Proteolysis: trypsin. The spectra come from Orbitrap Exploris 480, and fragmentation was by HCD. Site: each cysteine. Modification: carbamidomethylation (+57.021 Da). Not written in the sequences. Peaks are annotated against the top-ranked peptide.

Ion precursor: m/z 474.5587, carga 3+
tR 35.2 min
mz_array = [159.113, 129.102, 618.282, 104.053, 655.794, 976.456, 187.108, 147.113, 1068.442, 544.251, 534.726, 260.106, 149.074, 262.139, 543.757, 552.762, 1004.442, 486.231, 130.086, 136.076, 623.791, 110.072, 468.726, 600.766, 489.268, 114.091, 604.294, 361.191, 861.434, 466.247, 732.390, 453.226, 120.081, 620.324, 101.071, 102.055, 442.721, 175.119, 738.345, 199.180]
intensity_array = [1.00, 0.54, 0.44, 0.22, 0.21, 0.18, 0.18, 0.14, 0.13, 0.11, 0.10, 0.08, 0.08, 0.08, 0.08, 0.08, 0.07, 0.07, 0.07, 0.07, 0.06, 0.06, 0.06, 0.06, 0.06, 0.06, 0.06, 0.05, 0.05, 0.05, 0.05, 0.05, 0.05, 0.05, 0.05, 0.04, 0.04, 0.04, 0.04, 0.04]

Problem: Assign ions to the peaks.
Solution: y1 = 147.113, y2 = 262.139, y4 = 489.268, y5 = 604.294, y6 = 732.390, y7 = 861.434, y8 = 976.456, y9++ = 552.762, y10++ = 618.282, b2 = 187.108, y1-H2O = 129.102, y1-NH3 = 130.086, y9-H2O++ = 543.757, y9-NH3++ = 544.251, a2 = 159.113, int(MQ) = 260.106, immonium Q = 101.071, immonium E = 102.055, immonium M = 104.053

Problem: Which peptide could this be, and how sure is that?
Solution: SVMQDEKDVQDK
How sure: firm
Other candidates: n/a

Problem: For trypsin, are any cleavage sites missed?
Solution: Missed sites: 1, after K7.

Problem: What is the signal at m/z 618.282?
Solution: m/z 618.282 is assigned as y10++, that is, the last 10 residues (MQDEKDVQDK), charge 2+.